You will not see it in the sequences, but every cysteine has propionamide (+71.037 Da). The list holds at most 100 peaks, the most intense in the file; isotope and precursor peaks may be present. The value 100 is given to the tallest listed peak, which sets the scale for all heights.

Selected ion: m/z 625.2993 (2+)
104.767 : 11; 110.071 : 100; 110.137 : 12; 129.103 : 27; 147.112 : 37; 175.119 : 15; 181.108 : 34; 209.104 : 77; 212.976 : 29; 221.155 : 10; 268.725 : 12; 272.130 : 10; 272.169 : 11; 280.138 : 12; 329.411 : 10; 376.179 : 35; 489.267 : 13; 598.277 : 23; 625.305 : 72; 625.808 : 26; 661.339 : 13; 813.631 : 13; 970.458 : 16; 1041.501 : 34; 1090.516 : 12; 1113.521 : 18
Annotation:
imm(H): 110.071
y1-H2O+: 129.103
y1+: 147.112
a2+: 181.108
b2+: 209.104
b3+: 280.138
y3+: 376.179
y4+: 489.267
b6+: 598.277
parent++: 625.305
parent++ 13C: 625.808
y8+: 970.458
y9+: 1041.501
Best match: HAAGNFYINDK (99%)
PTMs: none | Elemental formula: C56H80N16O17 | Theoretical neutral mass: 1248.5887 Da | Precursor error: -3.7 ppm | Matched intensity: 74% | Bonds covered: 6 of 10 | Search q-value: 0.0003 | Protein's organism: Bos taurus | Measured neutral mass: 1248.584 Da | Residues whose order the peaks leave open: H1-A2, G4-F6, N9-D10

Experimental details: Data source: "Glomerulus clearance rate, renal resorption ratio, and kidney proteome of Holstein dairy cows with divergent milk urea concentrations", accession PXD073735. The sample material stems from Bos taurus. Conditions of this sample: strain: German Holstein; material: kidney cortex and medulla; medium: total mixed ration, 15% crude protein. Proteolysis was carried out with trypsin. Run on Q Exactive HF.